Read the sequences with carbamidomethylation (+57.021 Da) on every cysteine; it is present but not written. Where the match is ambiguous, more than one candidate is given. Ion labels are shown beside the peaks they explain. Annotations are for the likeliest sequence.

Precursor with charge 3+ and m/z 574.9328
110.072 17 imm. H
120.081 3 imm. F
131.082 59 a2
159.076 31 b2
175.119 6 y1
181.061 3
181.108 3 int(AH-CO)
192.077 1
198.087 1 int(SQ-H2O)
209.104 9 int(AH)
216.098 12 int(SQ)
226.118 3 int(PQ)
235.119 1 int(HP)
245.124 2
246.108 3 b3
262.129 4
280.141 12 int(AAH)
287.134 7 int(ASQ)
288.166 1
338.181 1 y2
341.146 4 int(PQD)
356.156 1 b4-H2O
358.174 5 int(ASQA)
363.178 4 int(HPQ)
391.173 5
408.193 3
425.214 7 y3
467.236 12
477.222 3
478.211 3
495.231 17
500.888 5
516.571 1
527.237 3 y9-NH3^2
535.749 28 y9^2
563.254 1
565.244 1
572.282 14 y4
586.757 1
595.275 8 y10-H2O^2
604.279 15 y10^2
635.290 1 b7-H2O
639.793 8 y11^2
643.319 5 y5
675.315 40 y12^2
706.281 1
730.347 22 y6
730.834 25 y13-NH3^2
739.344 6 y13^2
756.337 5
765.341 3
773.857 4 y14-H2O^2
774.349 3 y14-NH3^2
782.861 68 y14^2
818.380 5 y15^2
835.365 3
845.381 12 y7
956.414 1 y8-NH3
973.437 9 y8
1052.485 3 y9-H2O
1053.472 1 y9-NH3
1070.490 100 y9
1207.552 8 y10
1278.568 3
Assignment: SASQAAHPQDSAFSYR
Posterior probability: 99%
Formula: C73H107N23O26
Calculated monoisotopic mass: 1721.7758 Da
Error: +0.5 ppm
Bond coverage: 15 of 15
Species: Homo sapiens
Precursor neutral mass: 1721.777 Da
Stretches of unproven order: none

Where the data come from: The biological material was derived from Homo sapiens. Fragmentation mode: HCD.